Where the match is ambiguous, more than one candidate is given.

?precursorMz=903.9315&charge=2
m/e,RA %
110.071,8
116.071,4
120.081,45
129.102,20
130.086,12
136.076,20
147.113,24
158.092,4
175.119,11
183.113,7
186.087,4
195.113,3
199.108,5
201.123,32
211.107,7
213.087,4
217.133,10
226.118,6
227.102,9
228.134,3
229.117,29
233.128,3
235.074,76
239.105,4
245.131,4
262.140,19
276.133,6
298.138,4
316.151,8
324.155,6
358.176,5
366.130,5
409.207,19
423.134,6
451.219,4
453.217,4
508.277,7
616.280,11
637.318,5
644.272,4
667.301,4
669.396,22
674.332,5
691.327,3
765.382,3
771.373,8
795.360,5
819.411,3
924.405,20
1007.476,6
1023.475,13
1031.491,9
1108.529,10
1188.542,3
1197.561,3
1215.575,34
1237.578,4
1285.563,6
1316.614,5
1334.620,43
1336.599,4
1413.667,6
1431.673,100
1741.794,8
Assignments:
mz,ion
147.113,y1 +K
262.140,y2 +D
409.207,y3 +F
508.277,y4 +V
637.318,y5 +E
765.382,y6 +Q
1007.476,y8 +NQ
1108.529,y9 +T
1237.578,y10 +E
1334.620,y11 +P
1431.673,y12 +P
229.117,b2 +EV
129.102,y1-H2O
130.086,y1-NH3
1316.614,y11-H2O
1413.667,y12-H2O
211.107,b2-H2O
358.176,b3-H2O
201.123,a2
195.113,internal PP
199.108,internal PE-CO
227.102,internal PE
324.155,internal PPE
667.301,internal PPETNQ
120.081,imm F
Putative IDs:
- EVFPPETNQQEVFDK - very strong, 99%
Modifications: none
Molecular formula: C81H119N19O28
Bonds covered: 12 of 14
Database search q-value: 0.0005
Residues whose order the peaks leave open: E1-V2, N8-Q9

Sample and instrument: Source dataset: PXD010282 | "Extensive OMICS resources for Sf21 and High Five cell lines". The study's record names Spodoptera frugiperda and Trichoplusia ni. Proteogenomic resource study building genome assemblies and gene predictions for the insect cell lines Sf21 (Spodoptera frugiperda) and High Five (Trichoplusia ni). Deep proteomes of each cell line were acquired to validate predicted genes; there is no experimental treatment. Digestion was done with trypsin. Where isotope peaks gave a fragment's charge, it was converted to its singly charged m/z.